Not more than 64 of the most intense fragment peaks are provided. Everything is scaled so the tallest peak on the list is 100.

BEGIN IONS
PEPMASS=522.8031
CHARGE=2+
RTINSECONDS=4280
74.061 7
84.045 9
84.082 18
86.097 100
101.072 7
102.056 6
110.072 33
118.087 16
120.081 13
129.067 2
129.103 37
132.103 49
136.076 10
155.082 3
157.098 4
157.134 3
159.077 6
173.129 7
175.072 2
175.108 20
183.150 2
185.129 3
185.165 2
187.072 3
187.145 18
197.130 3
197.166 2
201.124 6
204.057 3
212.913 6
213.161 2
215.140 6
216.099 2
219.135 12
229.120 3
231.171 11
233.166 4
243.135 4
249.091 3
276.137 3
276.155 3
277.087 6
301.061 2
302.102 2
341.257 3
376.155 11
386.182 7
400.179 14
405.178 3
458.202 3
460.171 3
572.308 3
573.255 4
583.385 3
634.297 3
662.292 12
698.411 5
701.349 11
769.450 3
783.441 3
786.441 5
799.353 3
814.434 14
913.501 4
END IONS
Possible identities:
1. KLVELDATGV | secure, 99%
Formula: C46H81N11O16 | Precursor error: +5.1 ppm | Matched intensity: 34% | Bond coverage: 6 of 9 | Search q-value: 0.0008 | Order not shown by the fragments: K1-V3, E4-L5
Ions assigned:
118.087 y1
175.108 y2
276.155 y3
341.257 b3
583.385 b5
698.411 b6
769.450 b7
157.098 y2-H2O
74.061 T immonium
84.045 E-H2O immonium
84.082 K-NH3 immonium
86.097 L/I immonium
102.056 E immonium

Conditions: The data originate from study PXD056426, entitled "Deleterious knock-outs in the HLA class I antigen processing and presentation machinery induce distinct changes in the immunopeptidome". Origin (species): Homo sapiens. Experimental condition: strain: HAP1; material: cultured cells; extract: HLA class I immunopeptides (W6/32 immunoprecipitation). Enzyme: none (no digestion step). The spectra come from Q Exactive HF, and fragmentation was by HCD.